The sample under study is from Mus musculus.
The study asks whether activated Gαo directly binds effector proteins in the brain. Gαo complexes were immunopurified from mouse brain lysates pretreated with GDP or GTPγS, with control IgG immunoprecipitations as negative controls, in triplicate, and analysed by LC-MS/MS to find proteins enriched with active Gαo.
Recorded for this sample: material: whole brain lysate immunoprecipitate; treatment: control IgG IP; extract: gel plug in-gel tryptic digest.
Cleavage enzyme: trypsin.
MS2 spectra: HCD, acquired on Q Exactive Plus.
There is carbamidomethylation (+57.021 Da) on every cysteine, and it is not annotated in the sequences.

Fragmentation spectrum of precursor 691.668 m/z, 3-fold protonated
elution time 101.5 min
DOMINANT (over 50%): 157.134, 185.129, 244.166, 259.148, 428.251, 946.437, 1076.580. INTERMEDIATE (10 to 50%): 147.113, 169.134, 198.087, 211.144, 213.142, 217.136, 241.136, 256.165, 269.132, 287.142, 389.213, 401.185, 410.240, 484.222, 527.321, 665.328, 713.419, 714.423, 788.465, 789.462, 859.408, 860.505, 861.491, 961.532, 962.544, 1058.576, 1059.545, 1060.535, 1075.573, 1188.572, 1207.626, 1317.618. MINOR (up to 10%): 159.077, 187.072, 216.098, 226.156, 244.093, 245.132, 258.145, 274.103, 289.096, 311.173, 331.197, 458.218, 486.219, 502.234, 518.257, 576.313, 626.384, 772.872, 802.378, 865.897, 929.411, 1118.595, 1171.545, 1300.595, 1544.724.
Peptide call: LAASGEGGLQ[Deamidated]ELSGHFENQK 95%
Mods: deamidation on Q10 | Formula: C88H137N25O33 | Share of listed intensity explained: 32% | Bond coverage: 13 of 19 | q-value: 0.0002 | Observed mass: 2071.982 Da | Order not fixed by the main ion series: L1-A2, G5-E6, G7-L9, E11-L12, N18-Q19
Fragment annotation: 147.113 is y(1), 157.134 is a(2), 185.129 is b(2), 198.087 is internal-ASG-H2O, 216.098 is internal-ASG, 244.093 is internal-GEG, 256.165 is b(3), 258.145 is y(2)-NH3, 274.103 is internal-SGE, 389.213 is y(3), 518.257 is y(4), 665.328 is y(5), 772.872 is y(14)^2, 802.378 is y(6), 859.408 is y(7), 865.897 is y(16)^2, 929.411 is y(8)-NH3, 946.437 is y(8), 1171.545 is y(10)-NH3, 1188.572 is y(10), 1300.595 is y(11)-NH3, 1317.618 is y(11), 1544.724 is y(14)